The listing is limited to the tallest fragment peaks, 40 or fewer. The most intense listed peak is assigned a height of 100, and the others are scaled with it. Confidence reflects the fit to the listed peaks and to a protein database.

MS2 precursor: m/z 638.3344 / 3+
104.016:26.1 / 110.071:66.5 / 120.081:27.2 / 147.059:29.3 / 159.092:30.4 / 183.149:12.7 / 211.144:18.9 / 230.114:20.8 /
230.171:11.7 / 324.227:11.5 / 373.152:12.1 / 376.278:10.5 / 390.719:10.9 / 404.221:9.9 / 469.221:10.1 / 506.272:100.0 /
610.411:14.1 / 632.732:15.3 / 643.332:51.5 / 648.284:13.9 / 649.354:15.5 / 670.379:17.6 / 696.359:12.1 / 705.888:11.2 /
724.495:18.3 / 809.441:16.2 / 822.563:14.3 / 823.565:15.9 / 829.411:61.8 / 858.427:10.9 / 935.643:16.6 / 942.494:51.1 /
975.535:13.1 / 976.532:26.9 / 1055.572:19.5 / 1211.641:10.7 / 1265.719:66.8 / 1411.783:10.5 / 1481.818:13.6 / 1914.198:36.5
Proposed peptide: C[Propionamide]PTQFPLILWHPYAR [99%]
Modifications: propionamide on C1; Molecular formula: C92H133N23O20S; Theoretical neutral mass: 1911.9818 Da; Mass error: -0.2 ppm; Bonds covered: 7 of 14; Protein: Protein Niban 2 (Niban2, Q8R1F1); Organism: Mus musculus; Measured neutral mass: 1911.981 Da
Peak labels: immonium H = 110.071, immonium F = 120.081, a1 = 147.059, immonium W = 159.092, internal-PL-28 = 183.149, internal-PL = 211.144, internal-TQ = 230.114, internal-PLI = 324.227, b3 = 373.152, internal-HPYA = 469.221, y4 = 506.272, y5 = 643.332, b5 = 648.284, y6 = 829.411, b7 = 858.427, y7 = 942.494, y8 = 1055.572, y10 = 1265.719

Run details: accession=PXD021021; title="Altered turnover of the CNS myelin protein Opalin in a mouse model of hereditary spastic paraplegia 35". Biological source: Mus musculus. The sample: material: brain myelin; mixed conditions: wild type and FA2H knockout at 6, 13 and 17 months. Proteolytic enzyme: trypsin. Measured on LTQ Orbitrap Velos. Peaks come from MaxQuant's processed lists, in which most multiply charged fragments are given as 1+.